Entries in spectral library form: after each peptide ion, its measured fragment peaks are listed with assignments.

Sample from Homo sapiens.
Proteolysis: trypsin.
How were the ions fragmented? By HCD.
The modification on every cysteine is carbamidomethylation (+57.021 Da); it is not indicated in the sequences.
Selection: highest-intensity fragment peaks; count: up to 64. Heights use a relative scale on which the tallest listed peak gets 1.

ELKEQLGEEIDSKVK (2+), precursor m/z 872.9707
> 129.103 1.00 <y1-H2O>
> 130.087 0.05 <y1-NH3>
> 147.113 0.08 <y1>
> 175.119 0.13
> 185.166 0.03
> 195.114 0.04
> 197.129 0.03
> 213.161 0.05
> 215.140 0.14 <a2>
> 216.135 0.10 <internal-SK>
> 225.124 0.05 <b2-H2O>
> 240.135 0.04
> 242.187 0.04 <internal-LK>
> 243.135 0.04 <b2>
> 246.182 0.15 <y2>
> 288.204 0.26
> 313.154 0.04
> 315.205 0.04 <internal-SKV>
> 353.219 0.07 <b3-H2O>
> 371.233 0.06 <b3>
> 435.272 0.08
> 461.309 0.33 <y4>
> 464.251 0.15 <b8++>
> 482.262 0.19 <b4-H2O>
> 499.294 0.09
> 500.274 0.19 <b4>
> 576.340 0.10 <y5>
> 592.312 0.04
> 610.322 0.09 <b5-H2O>
> 628.330 0.09 <b5>
> 668.352 0.04
> 678.858 0.05 <y12-H2O++>
> 689.420 0.09 <y6>
> 695.410 0.04
> 713.417 0.04 <a6>
> 718.360 0.10
> 723.410 0.09 <b6-H2O>
> 741.422 0.12 <b6>
> 751.908 0.26 <y13++>
> 790.913 0.06 <b14-H2O++>
> 799.929 0.08 <b14++>
> 808.447 0.06 <y14++>
> 808.951 0.08 <y14++ 13C>
> 818.466 0.11 <y7>
> 854.954 0.07
> 858.419 0.08
> 863.966 0.49 <parent-H2O++>
> 909.476 0.04 <b8-H2O>
> 927.488 0.08 <b8>
> 947.506 0.04 <y8>
> 971.504 0.04
> 986.516 0.04 <y9-H2O>
> 1004.528 0.55 <y9>
> 1099.594 0.04 <y10-H2O>
> 1117.610 0.25 <y10>
> 1227.651 0.04 <y11-H2O>
> 1228.651 0.15 <y11-NH3>
> 1229.631 0.07
> 1245.669 0.13 <y11>
> 1266.640 0.06 <b11-H2O>
> 1284.639 0.10 <b11>
> 1356.697 0.06 <y12-H2O>
> 1374.715 0.24 <y12>
> 1435.711 0.04
Reliability: secure, 99%

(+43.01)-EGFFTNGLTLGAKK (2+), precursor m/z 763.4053
> 110.072 0.08
> 120.081 1.00 <Imm-F>
> 127.087 0.11
> 129.102 0.43 <y1-H2O>
> 130.086 0.05 <y1-NH3>
> 136.076 0.10
> 145.061 0.11 <a1>
> 147.113 0.13 <y1>
> 155.081 0.02
> 159.092 0.02
> 173.056 0.38 <b1>
> 175.119 0.08
> 176.107 0.02
> 177.102 0.05 <internal-GF-CO>
> 187.071 0.05
> 200.140 0.03 <internal-AK>
> 205.097 0.03 <internal-GF>
> 211.143 0.02
> 215.113 0.07
> 221.128 0.03 <internal-FT-CO>
> 226.155 0.02
> 230.055 0.02
> 230.077 0.43 <b2>
> 234.767 0.02
> 249.123 0.06 <internal-FT>
> 257.160 0.02 <internal-GAK>
> 267.149 0.06
> 272.158 0.02 <internal-GLT>
> 273.119 0.02 <internal-TNG>
> 275.208 0.09 <y2>
> 290.149 0.06
> 306.142 0.02
> 311.171 0.02
> 318.146 0.02
> 328.197 0.08
> 331.140 0.02
> 332.124 0.05
> 334.139 0.02
> 346.245 0.05 <y3>
> 349.151 0.19 <a3>
> 367.135 0.05
> 377.145 0.20 <b3>
> 403.265 0.18 <y4>
> 453.212 0.03 <internal-GFFT>
> 501.799 0.06 <y10++>
> 516.347 0.10 <y5>
> 566.340 0.02
> 566.825 0.02 <y11-NH3++>
> 575.833 0.03
> 617.396 0.13 <y6>
> 619.341 0.06
> 787.504 0.15 <y8>
> 830.482 0.02
> 884.516 0.02 <y9-NH3>
> 901.545 0.17 <y9>
> 985.559 0.02 <y10-NH3>
> 1002.595 0.22 <y10>
> 1014.601 0.02
> 1099.537 0.06
> 1100.537 0.07
> 1131.630 0.03
> 1132.625 0.05 <y11-NH3>
> 1149.658 0.13 <y11>
> 1354.732 0.02
Reliability: secure, 99%

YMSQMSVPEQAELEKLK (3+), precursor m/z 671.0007
> 101.072 0.10 <Imm-Q>
> 104.053 0.07 <Imm-M>
> 105.066 0.07
> 110.072 0.05
> 120.081 0.09
> 129.103 0.26 <y1-H2O>
> 130.087 0.07 <y1-NH3>
> 136.076 0.54 <Imm-Y>
> 147.113 0.11 <y1>
> 159.113 0.07
> 173.129 0.07
> 174.092 0.08
> 175.120 0.07
> 181.061 0.06
> 199.108 0.13 <internal-PE-CO>
> 199.181 0.04
> 201.070 0.05
> 201.123 0.07
> 216.098 0.38 <internal-SQ>
> 219.083 0.07
> 219.113 1.00
> 221.129 0.07
> 227.103 0.16 <internal-PE>
> 244.129 0.05
> 260.198 0.07 <y2>
> 267.117 0.79 <a2>
> 274.188 0.10
> 295.112 0.21 <b2>
> 300.138 0.08
> 329.127 0.05 <internal-MSQ-H2O>
> 347.139 0.12 <internal-MSQ>
> 355.161 0.12 <internal-PEQ>
> 384.190 0.05
> 388.293 0.07 <y3>
> 399.131 0.04
> 416.161 0.14
> 434.171 0.06 <internal-SQMS>
> 465.222 0.09
> 497.219 0.05
> 515.230 0.11
> 517.336 0.06 <y4>
> 555.241 0.05 <internal-PEQAE>
> 584.322 0.06 <y10-NH3++>
> 588.315 0.06
> 592.831 0.61 <y10++>
> 630.420 0.11 <y5>
> 642.363 0.07 <y11++>
> 685.882 0.05 <y12++>
> 703.337 0.07
> 751.403 0.09 <y13++>
> 759.464 0.11 <y6>
> 797.370 0.06
> 830.500 0.21 <y7>
> 858.950 0.12 <y15++>
> 872.407 0.05
> 925.462 0.07
> 929.432 0.20
> 941.542 0.07 <y8-NH3>
> 958.559 0.14 <y8>
> 1038.549 0.10
> 1087.600 0.07 <y9>
> 1184.655 0.89 <y10>
> 1283.733 0.04 <y11>
> 1370.756 0.05 <y12>
Reliability: secure, 99%